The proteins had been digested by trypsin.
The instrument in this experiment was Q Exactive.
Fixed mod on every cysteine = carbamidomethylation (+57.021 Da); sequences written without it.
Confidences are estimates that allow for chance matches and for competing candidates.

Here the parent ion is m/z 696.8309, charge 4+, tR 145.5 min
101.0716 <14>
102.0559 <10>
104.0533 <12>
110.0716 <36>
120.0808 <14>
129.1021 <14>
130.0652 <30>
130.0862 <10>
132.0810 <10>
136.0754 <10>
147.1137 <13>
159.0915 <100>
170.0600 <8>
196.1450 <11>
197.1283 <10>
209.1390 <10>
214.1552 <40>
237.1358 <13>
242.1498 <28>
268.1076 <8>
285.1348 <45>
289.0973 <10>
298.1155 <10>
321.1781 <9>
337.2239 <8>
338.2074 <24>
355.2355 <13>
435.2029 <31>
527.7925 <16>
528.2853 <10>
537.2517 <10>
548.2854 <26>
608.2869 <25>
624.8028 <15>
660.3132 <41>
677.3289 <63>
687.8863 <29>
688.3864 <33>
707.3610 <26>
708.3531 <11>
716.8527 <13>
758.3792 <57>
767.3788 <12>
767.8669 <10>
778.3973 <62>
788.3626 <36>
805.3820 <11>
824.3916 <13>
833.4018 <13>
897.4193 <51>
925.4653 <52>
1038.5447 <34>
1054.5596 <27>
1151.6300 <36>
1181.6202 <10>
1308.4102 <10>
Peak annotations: 147.11 is y1 | 435.20 is y3 | 548.29 is y4 | 677.33 is y5 | 805.38 is y6 | 285.13 is b2 | 624.80 is b11(2+) | 660.31 is b12(2+) | 716.85 is b13(2+) | 767.38 is b14(2+) | 897.42 is b16(2+) | 129.10 is y1-18 | 130.09 is y1-17 | 788.36 is y6-17 | 708.35 is b13-17(2+) | 758.38 is b14-18(2+) | 824.39 is b15-17(2+) | 214.16 is internal-QL-28 | 242.15 is internal-QL | 289.10 is internal-CQ | 101.07 is imm(Q) | 102.06 is imm(E) | 104.05 is imm(M) | 110.07 is imm(H) | 120.08 is imm(F) | 159.09 is imm(W)
Peptide: FHQQNTGGQLHALTMEWQELCQK
How sure: 0.99
PTMs: only the fixed ones
Chemical formula: C120H182N36O37S2
Calculated mass: 2783.2908 Da
Bond coverage: 11 of 22
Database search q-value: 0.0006
Protein: Pre-mRNA-splicing factor (SHCRBa_261_O20_F_50, A0A059PZ63)
Neutral mass: 2783.294 Da
Residues whose order the peaks leave open: F1-H2, Q3-H11, M15-E16, C21-Q22